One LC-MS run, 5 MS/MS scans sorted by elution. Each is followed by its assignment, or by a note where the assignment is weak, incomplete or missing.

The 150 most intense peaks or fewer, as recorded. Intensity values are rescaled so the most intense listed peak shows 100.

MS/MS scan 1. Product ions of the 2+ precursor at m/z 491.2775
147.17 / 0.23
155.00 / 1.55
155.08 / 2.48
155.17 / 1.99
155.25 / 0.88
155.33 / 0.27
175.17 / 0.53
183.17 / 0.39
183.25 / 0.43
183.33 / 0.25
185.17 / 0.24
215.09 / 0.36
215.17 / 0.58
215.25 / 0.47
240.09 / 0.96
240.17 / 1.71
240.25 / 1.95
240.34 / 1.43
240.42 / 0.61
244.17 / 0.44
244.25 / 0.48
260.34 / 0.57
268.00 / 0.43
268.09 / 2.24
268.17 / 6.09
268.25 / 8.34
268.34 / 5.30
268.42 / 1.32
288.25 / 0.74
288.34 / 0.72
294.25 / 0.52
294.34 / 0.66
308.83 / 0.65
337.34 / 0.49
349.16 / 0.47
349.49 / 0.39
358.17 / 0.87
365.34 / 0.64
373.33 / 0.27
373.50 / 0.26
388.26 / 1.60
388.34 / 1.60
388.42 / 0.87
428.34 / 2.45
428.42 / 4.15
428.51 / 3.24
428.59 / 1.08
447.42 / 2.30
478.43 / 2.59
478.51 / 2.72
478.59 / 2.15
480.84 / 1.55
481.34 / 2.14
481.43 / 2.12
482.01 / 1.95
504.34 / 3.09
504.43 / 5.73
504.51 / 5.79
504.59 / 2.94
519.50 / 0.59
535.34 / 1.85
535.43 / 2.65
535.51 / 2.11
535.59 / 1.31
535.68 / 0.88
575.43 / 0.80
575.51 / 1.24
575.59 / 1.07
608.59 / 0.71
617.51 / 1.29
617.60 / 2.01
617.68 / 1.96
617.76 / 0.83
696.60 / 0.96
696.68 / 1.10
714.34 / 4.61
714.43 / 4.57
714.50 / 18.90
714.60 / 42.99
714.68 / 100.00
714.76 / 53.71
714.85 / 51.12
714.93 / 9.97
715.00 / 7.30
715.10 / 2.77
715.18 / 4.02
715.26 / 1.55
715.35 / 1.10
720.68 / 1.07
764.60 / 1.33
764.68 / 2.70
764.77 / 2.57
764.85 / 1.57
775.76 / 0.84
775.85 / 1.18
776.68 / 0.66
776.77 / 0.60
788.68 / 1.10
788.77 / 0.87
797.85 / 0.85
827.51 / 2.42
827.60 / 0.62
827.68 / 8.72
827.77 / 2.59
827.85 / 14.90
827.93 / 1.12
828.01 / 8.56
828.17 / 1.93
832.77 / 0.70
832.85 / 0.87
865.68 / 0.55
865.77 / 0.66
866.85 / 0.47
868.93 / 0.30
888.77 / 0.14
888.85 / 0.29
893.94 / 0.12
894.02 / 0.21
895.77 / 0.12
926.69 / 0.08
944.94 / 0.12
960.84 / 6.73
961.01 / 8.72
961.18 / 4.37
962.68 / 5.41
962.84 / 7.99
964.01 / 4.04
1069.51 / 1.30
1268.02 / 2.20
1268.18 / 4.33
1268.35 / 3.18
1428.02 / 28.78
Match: GPLPIGSNAR
ID confidence: 55%
Next best: none
Annotation: 447.42 (y4); 504.51 (y5); 617.60 (y6); 714.68 (y7); 827.85 (y8); 155.08 (b2); 268.25 (b3); 478.51 (b5); 535.43 (b6)

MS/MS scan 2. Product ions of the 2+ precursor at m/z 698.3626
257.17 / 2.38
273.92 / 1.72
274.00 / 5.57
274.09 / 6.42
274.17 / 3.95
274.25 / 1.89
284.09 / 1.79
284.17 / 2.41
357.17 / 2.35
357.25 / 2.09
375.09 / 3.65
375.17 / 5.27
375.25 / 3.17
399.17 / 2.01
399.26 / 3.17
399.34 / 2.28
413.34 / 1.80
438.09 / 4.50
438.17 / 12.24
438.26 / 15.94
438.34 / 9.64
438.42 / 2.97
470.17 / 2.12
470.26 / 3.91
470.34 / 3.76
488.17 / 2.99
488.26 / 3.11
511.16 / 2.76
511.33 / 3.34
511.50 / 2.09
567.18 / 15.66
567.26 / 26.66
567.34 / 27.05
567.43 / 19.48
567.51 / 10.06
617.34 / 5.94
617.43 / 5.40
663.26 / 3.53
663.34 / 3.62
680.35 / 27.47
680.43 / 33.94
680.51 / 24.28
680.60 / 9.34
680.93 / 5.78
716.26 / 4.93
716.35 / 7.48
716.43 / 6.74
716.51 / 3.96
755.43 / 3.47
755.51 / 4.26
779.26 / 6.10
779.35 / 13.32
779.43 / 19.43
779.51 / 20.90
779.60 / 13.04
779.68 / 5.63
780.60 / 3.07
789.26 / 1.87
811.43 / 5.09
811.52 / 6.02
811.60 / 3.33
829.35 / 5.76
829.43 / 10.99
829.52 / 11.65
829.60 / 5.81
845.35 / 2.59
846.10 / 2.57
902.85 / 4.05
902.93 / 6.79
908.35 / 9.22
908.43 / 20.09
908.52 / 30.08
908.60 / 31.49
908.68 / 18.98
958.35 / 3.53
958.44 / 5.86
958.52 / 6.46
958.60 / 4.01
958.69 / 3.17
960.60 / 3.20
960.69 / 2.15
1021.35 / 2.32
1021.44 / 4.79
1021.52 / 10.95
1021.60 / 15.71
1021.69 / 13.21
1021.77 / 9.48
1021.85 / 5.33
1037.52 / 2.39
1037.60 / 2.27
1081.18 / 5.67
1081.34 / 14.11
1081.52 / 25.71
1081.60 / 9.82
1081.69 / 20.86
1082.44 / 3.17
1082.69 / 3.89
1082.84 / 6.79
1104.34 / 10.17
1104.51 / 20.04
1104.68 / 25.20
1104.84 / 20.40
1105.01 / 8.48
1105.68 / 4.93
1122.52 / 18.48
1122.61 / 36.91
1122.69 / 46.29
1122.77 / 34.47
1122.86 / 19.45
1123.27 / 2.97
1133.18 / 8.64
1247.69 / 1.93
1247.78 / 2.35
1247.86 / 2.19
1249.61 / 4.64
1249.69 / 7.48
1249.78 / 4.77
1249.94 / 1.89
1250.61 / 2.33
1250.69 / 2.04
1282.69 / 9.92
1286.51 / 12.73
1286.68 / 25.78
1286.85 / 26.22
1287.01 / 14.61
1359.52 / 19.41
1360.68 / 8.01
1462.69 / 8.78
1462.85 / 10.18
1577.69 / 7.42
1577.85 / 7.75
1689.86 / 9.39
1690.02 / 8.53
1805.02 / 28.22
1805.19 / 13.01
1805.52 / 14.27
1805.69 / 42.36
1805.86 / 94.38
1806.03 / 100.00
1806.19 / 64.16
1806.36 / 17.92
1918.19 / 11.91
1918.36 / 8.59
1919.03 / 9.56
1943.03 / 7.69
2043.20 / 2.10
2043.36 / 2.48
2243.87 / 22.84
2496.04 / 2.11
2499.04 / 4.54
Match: LC[Carbamidomethyl]TLEVIEYQK
ID confidence: 90%
Next best: none
PTMs: carbamidomethylation on C2; Calculated mass: 1394.7116 Da; Precursor mass error: -0.6 ppm; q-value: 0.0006
Annotation: 438.26 (y3); 567.34 (y4); 680.43 (y5); 779.51 (y6); 908.60 (y7); 1021.60 (y8); 511.33 (y8^2+); 1122.69 (y9); 1282.69 (y10); 274.09 (b2); 375.17 (b3); 488.26 (b4); 617.34 (b5); 716.35 (b6); 829.52 (b7); 958.52 (b8); 1249.69 (b10); 663.34 (y5-NH3); 1104.68 (y9-H2O); 357.17 (b3-H2O); 470.26 (b4-H2O); 811.52 (b7-H2O)

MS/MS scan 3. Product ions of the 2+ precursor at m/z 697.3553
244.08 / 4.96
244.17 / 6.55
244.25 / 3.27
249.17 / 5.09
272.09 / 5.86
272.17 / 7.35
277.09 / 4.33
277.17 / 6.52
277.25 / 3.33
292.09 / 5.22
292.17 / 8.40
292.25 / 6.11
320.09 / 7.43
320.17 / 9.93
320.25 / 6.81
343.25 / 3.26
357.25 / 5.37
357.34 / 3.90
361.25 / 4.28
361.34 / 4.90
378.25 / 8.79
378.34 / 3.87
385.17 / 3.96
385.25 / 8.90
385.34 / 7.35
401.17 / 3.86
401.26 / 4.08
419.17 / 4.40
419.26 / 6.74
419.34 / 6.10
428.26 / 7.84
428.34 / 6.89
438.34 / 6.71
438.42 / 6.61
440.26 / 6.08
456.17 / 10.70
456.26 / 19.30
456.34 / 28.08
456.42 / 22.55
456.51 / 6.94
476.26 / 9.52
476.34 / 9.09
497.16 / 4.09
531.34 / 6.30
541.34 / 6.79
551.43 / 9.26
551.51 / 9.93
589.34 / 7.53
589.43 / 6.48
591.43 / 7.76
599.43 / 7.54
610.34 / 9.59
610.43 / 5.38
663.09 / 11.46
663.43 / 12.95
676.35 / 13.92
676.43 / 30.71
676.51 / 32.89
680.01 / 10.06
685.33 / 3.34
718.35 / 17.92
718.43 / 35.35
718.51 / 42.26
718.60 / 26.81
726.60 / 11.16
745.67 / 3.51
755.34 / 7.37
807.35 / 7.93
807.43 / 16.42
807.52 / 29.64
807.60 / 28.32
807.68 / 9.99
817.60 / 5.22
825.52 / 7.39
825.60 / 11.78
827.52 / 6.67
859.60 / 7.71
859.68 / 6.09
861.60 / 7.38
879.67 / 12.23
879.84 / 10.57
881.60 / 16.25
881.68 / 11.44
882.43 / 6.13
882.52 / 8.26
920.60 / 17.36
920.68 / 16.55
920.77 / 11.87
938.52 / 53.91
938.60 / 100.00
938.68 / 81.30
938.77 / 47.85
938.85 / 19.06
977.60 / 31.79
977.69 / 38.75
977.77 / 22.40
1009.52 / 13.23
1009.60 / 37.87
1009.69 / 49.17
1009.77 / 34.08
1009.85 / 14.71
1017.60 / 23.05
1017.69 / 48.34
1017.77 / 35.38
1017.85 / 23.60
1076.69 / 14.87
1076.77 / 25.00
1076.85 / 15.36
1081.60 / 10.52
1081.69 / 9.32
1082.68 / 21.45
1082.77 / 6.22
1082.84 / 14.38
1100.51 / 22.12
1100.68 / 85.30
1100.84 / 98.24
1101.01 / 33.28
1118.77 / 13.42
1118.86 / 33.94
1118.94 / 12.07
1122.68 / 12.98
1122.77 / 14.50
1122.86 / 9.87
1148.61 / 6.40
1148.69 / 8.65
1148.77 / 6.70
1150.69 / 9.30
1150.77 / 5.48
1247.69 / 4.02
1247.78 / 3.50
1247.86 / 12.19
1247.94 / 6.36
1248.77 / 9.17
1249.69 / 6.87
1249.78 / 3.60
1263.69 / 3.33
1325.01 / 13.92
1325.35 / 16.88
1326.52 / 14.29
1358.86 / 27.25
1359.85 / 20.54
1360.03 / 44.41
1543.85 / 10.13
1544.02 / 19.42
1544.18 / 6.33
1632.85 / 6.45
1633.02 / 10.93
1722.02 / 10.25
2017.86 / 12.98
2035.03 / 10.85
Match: N[Deamidated]GVIAGYPM[Oxidation]IDVK
ID confidence: 85%
Next best: none
PTMs: deamidation on N1 and oxidation on M9; Calculated mass: 1392.6959 Da; Precursor mass error: +0.1 ppm; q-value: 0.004
Annotation: 361.34 (y3); 718.51 (y6); 881.60 (y7); 938.60 (y8); 1009.69 (y9); 1122.77 (y10); 272.17 (b3); 385.25 (b4); 456.34 (b5); 676.51 (b7); 920.60 (b9); 1148.69 (b11); 1247.86 (b12); 343.25 (y3-H2O); 438.34 (b5-H2O); 244.17 (a3); 357.25 (a4); 428.26 (a5)

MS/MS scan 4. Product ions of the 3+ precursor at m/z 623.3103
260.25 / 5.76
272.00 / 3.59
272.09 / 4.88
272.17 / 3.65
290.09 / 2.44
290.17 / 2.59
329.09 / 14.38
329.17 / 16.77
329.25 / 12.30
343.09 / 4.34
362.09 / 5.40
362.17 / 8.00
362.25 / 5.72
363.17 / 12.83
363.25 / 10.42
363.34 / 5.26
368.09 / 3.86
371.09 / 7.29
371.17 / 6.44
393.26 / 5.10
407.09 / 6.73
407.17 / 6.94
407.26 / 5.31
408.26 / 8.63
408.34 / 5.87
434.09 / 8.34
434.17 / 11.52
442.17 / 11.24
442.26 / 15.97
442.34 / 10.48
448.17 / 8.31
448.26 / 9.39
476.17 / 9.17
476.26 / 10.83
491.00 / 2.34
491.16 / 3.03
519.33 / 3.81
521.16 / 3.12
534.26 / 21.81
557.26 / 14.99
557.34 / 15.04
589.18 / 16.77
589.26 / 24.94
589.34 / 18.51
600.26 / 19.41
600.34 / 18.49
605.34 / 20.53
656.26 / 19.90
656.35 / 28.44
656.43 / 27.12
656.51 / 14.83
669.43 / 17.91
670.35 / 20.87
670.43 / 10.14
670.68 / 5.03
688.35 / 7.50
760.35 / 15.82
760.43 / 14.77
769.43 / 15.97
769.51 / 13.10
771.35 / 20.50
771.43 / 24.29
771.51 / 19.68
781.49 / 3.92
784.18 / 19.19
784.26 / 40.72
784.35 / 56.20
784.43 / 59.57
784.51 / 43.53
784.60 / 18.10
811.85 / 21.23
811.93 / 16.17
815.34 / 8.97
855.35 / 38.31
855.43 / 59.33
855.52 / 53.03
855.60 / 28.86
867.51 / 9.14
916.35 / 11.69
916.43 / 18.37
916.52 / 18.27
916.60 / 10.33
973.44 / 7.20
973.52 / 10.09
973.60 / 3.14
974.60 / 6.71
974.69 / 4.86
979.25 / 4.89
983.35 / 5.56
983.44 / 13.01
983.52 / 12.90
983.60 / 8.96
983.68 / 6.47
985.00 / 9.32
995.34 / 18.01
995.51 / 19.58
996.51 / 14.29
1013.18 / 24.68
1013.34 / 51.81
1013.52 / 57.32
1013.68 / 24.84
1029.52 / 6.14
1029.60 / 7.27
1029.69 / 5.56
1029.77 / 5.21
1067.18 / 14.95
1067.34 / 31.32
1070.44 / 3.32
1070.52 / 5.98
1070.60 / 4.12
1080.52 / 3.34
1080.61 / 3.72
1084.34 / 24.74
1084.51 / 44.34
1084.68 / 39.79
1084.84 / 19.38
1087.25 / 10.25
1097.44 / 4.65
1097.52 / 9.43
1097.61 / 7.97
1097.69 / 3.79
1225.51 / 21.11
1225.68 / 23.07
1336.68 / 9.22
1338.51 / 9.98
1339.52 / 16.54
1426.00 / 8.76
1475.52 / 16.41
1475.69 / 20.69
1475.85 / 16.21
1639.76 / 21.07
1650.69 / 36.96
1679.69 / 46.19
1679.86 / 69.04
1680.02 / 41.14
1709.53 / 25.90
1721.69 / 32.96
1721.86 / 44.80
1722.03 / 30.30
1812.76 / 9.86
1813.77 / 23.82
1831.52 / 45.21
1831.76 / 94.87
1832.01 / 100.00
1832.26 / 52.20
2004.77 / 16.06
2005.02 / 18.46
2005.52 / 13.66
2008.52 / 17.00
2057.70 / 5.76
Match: [Carbamidomethyl]-RLDLDTNQADFEFVK
ID confidence: 65%
Next best: none
Annotation: 393.26 (y3); 669.43 (y5); 784.43 (y6); 855.43 (y7); 983.44 (y8); 1097.52 (y9); 442.26 (b3); 670.35 (b5); 1013.52 (b8); 1084.51 (b9); 1475.69 (b12); 811.85 (b13^2+); 1721.86 (b14); 1080.61 (y9-NH3); 995.51 (b8-H2O); 600.26 (b10^2+ or y10^2+); 771.35 (b6 or y13^2+); 996.51 (b8-H2O M+1)

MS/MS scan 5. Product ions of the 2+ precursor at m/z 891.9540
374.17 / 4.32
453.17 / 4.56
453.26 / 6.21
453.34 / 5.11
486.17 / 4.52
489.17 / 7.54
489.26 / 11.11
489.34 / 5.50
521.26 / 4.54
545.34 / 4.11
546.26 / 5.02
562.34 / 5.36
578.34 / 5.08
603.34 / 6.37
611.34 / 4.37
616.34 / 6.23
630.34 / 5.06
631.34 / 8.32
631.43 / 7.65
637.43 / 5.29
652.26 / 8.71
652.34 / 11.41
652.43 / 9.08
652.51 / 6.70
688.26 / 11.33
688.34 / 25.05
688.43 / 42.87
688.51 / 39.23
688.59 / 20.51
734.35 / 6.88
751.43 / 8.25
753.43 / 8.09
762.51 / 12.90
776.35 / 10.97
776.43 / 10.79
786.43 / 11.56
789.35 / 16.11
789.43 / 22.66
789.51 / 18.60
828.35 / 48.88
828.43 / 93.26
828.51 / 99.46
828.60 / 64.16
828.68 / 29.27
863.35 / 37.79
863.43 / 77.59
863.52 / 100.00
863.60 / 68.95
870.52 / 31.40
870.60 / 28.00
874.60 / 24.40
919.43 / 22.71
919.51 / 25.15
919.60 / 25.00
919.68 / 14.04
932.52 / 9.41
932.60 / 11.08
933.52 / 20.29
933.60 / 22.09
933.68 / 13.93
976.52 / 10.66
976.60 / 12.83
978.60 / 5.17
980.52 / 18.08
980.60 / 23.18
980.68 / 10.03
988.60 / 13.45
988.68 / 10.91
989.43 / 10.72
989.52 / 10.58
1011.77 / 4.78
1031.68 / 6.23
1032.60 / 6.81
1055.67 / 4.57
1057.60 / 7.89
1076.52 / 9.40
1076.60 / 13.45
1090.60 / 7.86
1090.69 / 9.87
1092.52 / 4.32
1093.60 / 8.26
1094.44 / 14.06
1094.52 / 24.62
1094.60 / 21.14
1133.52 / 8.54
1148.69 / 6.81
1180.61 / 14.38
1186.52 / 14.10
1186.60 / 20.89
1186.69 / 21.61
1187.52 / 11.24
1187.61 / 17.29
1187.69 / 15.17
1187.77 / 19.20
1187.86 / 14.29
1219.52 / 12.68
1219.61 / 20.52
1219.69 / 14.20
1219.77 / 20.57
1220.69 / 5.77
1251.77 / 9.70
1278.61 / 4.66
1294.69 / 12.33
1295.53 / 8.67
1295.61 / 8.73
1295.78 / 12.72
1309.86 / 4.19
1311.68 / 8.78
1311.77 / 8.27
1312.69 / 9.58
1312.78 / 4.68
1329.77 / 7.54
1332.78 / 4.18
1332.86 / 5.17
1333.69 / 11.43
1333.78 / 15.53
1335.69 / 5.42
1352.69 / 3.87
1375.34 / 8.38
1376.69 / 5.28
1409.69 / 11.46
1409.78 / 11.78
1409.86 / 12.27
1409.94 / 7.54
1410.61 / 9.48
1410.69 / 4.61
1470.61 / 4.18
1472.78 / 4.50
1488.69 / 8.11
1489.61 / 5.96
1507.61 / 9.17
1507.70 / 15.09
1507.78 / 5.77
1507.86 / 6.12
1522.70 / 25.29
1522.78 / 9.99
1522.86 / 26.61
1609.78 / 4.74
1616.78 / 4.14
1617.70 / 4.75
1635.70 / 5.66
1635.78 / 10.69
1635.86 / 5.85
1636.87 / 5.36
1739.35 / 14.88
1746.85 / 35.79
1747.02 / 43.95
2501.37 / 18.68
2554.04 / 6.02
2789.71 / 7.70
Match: IFLNDSINDVYDLNK
ID confidence: 90%
Next best: none
PTMs: none; Calculated mass: 1781.8836 Da; Precursor mass error: +5.5 ppm; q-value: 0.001
Annotation: 489.26 (y4); 652.34 (y5); 751.43 (y6); 980.60 (y8); 1093.60 (y9); 1180.61 (y10); 1295.78 (y11); 603.34 (b5); 1032.60 (b9); 1294.69 (b11); 1636.87 (b14); 1076.60 (y9-NH3); 1278.61 (y11-NH3); 786.43 (b7-NH3); 1409.69 (y12 or b12); 1522.70 (y13 or b13); 1295.53 (b11 M+1)

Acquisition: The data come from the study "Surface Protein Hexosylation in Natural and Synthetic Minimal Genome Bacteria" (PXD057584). Organisms in this study: Mycoplasmoides genitalium G37 and Mycoplasma mycoides subsp. capri str. GM12. The sample: strain: JCVI-Syn3A; material: membrane-enriched cell fraction; genotype: synthetic minimal genome; medium: SP4 medium with 3 mg/mL maltose; time: stationary phase; extract: trypsin/Lys-C digest, C18 cleanup. The protease here was trypsin. The instrument used was LTQ Orbitrap Velos Pro. Expect fragment mass errors of up to 0.5 m/z.